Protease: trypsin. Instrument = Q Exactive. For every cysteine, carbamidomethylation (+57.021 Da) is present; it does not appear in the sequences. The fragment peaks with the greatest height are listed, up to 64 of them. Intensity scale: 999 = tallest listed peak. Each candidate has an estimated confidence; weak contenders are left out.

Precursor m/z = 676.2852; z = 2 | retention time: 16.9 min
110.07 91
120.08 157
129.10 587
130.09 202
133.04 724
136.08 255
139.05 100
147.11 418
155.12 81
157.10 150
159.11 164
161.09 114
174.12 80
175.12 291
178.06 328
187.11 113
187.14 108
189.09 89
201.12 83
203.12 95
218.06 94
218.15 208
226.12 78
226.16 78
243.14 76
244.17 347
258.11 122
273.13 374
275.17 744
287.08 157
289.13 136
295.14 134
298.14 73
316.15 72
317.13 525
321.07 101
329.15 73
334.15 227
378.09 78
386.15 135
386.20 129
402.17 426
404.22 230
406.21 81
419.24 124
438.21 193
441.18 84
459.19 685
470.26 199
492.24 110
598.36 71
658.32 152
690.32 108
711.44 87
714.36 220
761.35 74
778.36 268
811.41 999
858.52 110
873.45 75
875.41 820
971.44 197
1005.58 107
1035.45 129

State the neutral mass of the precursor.
Subtract 1.00728 from the m/z and multiply the result by 2: 1350.556 Da.

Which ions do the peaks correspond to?
- y1, 175.12
- y3, 419.24
- y6, 778.36
- y7, 875.41
- y7²⁺, 438.21
- y8, 1035.45
- b2, 157.10
- b3, 317.13
- y6-CH4SO, 714.36
- y7-CH4SO, 811.41
- y7-CH4SO²⁺, 406.21
- y8-CH4SO, 971.44
- a2, 129.10
- a3, 289.13
- int. GCC, 378.09
- imm. C(cam), 133.04

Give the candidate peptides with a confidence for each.
VGCCPPM(ox)DLMR
Confidence: 98%
Runners-up: -

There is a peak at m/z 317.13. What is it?
The peak at m/z 317.13 comes from b3, that is, the first 3 residues (VGC), charge 1+.

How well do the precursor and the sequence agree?
The calculated m/z is 676.2849, so the error is +0.4 ppm.

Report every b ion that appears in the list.
b2 and b3.

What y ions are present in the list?
y1, y3, y6, y7 and y8.